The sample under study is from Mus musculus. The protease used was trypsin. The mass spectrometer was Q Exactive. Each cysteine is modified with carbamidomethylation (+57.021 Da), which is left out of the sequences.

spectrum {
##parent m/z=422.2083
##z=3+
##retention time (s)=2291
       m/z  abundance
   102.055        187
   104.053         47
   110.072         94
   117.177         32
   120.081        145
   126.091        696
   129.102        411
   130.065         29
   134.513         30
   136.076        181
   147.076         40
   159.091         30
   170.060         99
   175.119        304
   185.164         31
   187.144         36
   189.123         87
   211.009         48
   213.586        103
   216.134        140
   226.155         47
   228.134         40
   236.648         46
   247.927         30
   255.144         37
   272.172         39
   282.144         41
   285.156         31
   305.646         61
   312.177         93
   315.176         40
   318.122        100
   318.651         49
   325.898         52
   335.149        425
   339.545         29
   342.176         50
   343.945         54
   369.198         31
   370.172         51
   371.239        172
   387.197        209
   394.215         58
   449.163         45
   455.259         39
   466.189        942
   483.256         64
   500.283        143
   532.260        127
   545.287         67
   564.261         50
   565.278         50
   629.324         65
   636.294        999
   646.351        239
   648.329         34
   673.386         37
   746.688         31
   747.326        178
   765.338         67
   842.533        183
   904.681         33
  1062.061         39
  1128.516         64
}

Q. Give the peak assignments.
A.
m/z 102.055: imm. E
m/z 104.053: imm. M
m/z 126.091: imm. K(ac)-NH3
m/z 175.119: y1
m/z 216.134: b2
m/z 228.134: NL internal
m/z 255.144: b3-H2O
m/z 285.156: GNL internal
m/z 318.122: y2-NH3
m/z 318.651: y4²⁺
m/z 335.149: y2
m/z 370.172: b4-NH3
m/z 387.197: b4
m/z 449.163: y3-NH3
m/z 466.189: y3
m/z 483.256: b5-NH3
m/z 500.283: b5
m/z 629.324: b6
m/z 636.294: y4
m/z 747.326: y5-H2O
m/z 765.338: y5

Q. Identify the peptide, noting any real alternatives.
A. SKGNLEK[Acetyl]MCR - almost certain